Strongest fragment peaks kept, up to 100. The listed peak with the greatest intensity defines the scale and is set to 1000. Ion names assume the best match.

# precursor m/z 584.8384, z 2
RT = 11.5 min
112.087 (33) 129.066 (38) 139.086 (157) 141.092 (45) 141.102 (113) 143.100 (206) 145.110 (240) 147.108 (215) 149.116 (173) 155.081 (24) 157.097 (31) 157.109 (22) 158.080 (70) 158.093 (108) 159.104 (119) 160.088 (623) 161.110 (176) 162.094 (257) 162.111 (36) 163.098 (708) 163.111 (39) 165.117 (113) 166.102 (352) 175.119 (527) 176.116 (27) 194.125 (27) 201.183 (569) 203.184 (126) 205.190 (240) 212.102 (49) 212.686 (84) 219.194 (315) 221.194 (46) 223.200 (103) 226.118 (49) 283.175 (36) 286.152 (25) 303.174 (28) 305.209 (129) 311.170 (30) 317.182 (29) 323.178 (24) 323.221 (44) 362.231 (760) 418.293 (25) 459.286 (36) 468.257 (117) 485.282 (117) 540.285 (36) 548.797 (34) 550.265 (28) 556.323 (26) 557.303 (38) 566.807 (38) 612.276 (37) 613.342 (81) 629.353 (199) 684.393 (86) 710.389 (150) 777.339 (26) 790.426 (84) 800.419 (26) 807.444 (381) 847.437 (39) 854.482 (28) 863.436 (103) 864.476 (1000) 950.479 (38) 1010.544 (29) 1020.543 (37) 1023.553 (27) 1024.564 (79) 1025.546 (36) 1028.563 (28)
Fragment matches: y1 at 175.119; y5 at 485.282; y6 at 556.323; y7 at 613.342; y8 at 710.389; y9 at 807.444; b1 at 362.231; b2 at 459.286; b5 at 684.393; y1-H2O at 157.109; y1-NH3 at 158.093; y5-NH3 at 468.257; y9-NH3 at 790.426; int(PGG) at 212.102; int(PGA) at 226.118; int(PGGV) at 311.170; immonium R-NH3 at 112.087; whole tag at 305.209
Peptide: (+304.21)-GPPGAPGGVR
Assignment confidence: 99%
PTMs: an iTRAQ 8-plex tag on the N-terminus | Calculated mass: 1167.6667 Da | Mass error: -3.8 ppm | Order not fixed by the main ion series: P6-V9

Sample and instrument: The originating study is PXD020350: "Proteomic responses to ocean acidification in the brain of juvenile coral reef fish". The sample was obtained from Acanthochromis polyacanthus. Experimental condition: material: whole brain; time: juvenile, 5 weeks old; extract: protein, tryptic peptides, SCX fractionated; mixed channels: control and elevated CO2 (short-term, long-term, inter-generational) for sensitive and tolerant parental phenotypes. Cleaved with trypsin. The instrument in this experiment was Q Exactive HF.